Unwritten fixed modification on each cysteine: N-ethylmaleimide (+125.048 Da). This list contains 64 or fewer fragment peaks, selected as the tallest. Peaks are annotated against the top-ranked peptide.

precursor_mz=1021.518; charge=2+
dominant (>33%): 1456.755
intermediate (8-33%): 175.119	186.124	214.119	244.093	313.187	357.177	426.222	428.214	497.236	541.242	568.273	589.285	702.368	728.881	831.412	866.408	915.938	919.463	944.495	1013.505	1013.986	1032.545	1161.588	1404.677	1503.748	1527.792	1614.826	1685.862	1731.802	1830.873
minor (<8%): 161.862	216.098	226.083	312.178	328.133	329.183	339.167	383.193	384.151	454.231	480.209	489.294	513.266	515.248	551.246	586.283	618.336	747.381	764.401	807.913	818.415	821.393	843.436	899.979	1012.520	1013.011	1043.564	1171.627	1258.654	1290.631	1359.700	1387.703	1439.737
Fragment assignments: y(1) (175.119) | y(2) (312.178) | y(3) (426.222) | y(4) (589.285) | y(5) (702.368) | y(6) (831.412) | y(7) (944.495) | y(8) (1043.564) | y(9) (1171.627) | y(10) (1258.654) | y(11) (1359.700) | y(12) (1456.755) | y(12)^2+ (728.881) | y(13) (1527.792) | y(13)^2+ (764.401) | y(14) (1614.826) | y(14)^2+ (807.913) | y(15) (1685.862) | y(15)^2+ (843.436) | y(16)^2+ (899.979) | b(2) (244.093) | b(3) (357.177) | b(4) (428.214) | b(5) (515.248) | b(6) (586.283) | y(12)-17 (1439.737) | b(2)-18 (226.083) | b(3)-18 (339.167) | b(5)-18 (497.236) | b(6)-18 (568.273) | a(2) (216.098) | a(3) (329.183) | p-18^2+ (1012.520) | p-17^2+ (1013.011) | internal-PTSQV (513.266) | p-17^2+ 13C (1013.505)
Proposed peptide: NELASAPTSQVIELYNHR [99%]
Modifications: none | Elemental formula: C88H140N26O30 | Bonds covered: 16 of 17 | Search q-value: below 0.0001 | Residues whose order the peaks leave open: N1-E2

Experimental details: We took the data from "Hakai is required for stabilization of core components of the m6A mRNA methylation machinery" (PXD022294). Organism of origin: Drosophila melanogaster. Conditions of this sample: strain: S2R+; material: cells; genotype: control knockdown (lacZ dsRNA). Enzyme: trypsin. Instrument and fragmentation method: Q Exactive Plus, HCD.